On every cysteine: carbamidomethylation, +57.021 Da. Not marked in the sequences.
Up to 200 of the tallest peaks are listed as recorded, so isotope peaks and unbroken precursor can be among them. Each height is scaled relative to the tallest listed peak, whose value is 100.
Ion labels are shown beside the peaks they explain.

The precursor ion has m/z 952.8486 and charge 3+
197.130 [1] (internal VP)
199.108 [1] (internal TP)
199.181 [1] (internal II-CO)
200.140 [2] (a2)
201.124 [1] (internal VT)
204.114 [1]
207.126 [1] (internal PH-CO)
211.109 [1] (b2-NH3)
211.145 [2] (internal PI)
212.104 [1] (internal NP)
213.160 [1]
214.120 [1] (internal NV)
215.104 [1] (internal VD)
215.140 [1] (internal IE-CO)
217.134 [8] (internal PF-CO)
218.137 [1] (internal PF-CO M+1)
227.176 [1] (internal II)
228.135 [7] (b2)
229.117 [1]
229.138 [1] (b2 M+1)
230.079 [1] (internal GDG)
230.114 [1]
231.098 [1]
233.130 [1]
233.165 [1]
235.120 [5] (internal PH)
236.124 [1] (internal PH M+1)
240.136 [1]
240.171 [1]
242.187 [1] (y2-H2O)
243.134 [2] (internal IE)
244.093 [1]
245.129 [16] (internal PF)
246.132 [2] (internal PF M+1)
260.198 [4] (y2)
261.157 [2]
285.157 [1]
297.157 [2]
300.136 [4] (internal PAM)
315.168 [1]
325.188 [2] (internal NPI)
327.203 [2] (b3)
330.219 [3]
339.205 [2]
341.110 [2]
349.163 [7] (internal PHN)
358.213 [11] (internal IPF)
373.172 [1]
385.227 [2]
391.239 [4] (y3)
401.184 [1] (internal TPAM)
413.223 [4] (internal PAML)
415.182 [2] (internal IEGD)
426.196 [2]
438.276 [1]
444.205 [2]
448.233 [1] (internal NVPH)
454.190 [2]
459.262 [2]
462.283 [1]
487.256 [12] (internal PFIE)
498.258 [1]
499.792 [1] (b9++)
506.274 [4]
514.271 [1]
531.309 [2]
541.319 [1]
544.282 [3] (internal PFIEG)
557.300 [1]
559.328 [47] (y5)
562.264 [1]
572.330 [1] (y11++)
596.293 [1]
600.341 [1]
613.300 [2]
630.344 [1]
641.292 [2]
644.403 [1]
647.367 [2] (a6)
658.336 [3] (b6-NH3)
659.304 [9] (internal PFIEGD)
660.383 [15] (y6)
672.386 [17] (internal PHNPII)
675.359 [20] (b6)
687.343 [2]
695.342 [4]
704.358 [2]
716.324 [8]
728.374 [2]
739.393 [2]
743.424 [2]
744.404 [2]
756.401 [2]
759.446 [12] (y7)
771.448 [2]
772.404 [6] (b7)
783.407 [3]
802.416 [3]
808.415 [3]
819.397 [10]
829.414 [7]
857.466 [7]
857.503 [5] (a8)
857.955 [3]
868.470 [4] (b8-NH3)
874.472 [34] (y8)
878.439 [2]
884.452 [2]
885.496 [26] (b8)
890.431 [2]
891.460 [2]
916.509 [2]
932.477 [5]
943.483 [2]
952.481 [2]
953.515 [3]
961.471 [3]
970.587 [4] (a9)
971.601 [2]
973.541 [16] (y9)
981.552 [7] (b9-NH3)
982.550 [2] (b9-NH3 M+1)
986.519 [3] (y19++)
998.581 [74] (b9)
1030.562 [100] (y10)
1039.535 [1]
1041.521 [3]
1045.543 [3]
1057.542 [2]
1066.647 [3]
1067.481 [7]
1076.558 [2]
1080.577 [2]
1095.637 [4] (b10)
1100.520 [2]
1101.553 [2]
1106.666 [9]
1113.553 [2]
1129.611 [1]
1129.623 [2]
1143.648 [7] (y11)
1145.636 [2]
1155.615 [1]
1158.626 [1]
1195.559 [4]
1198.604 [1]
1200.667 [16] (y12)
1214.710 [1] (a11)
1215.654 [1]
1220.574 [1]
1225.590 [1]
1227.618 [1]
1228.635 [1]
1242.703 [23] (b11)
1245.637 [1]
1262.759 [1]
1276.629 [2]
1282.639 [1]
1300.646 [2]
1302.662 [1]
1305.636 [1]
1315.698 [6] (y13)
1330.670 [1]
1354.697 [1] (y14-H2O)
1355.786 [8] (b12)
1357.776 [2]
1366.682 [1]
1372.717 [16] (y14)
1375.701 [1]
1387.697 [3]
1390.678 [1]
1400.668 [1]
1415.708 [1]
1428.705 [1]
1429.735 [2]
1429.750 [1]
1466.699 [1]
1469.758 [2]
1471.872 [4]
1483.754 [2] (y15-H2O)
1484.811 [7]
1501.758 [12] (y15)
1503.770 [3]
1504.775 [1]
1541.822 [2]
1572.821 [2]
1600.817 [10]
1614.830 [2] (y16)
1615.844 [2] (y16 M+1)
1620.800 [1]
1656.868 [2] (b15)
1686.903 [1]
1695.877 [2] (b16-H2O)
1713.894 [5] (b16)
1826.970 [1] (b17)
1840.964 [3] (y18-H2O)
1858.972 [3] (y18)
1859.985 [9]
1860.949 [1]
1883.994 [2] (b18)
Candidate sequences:
#1 INVPHNPIIPFIEGDGIGVDVTPAMLK | 0.99
Formula: C131H210N32O37S
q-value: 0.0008
Neutral mass: 2855.524 Da

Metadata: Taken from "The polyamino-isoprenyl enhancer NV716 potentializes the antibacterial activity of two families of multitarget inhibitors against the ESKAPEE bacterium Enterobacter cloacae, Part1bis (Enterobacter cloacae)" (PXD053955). Taxon: Enterobacter cloacae. The protease here was trypsin. The instrument in this experiment was Q Exactive Plus. These are deconvoluted peaks, so an ion of higher charge, the precursor included, can appear at its 1+ m/z.